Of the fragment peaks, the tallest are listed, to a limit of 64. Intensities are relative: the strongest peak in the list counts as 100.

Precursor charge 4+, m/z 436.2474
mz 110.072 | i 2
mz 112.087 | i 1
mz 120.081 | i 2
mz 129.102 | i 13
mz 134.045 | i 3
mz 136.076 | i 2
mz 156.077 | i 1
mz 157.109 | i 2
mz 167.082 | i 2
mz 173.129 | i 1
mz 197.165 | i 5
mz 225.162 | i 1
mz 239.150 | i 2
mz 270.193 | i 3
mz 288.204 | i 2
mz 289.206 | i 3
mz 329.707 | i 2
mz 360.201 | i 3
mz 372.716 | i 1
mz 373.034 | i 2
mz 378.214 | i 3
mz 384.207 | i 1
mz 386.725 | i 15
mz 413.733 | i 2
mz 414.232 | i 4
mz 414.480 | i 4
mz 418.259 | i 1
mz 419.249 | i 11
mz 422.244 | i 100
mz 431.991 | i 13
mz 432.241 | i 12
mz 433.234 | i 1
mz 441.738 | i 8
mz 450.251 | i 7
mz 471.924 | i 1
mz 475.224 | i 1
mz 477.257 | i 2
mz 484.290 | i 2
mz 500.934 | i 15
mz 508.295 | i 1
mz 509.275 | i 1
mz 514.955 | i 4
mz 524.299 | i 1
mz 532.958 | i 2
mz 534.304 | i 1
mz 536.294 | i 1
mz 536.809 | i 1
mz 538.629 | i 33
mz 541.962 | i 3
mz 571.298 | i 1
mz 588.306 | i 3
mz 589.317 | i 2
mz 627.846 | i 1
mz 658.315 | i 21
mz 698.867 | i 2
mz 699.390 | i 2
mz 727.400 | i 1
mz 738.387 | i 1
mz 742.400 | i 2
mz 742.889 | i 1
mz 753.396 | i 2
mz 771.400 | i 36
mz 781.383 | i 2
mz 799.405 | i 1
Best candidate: KLSGREIDVRIDRNA
Confidence: weak, 50%
Lower-ranked matches: KISGREIDVRLDRNA (weak, 50%)
Matched peaks for the leading candidate: [(112.087, "immonium R-17"), (225.162, "b2-17"), (270.193, "RI internal"), (360.201, "y3"), (372.716, "y6^2"), (413.733, "y7-17^2"), (422.244, "y7^2"), (431.991, "prec-17^4"), (432.241, "prec-17^4 13C"), (441.738, "b8-17^2"), (450.251, "b8^2"), (471.924, "y12^3"), (475.224, "y4"), (484.290, "IDVR internal"), (500.934, "y13^3"), (536.294, "y9^2"), (538.629, "y14^3"), (588.306, "y5"), (698.867, "y12-17^2")]

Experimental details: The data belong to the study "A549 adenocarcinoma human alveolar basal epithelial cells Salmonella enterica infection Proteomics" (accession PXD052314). The study's record names Escherichia coli and Homo sapiens. Sample conditions: strain: A549; material: cells. Undigested sample; no protease applied. Instrument: Orbitrap Exploris 480 (fragmentation by HCD).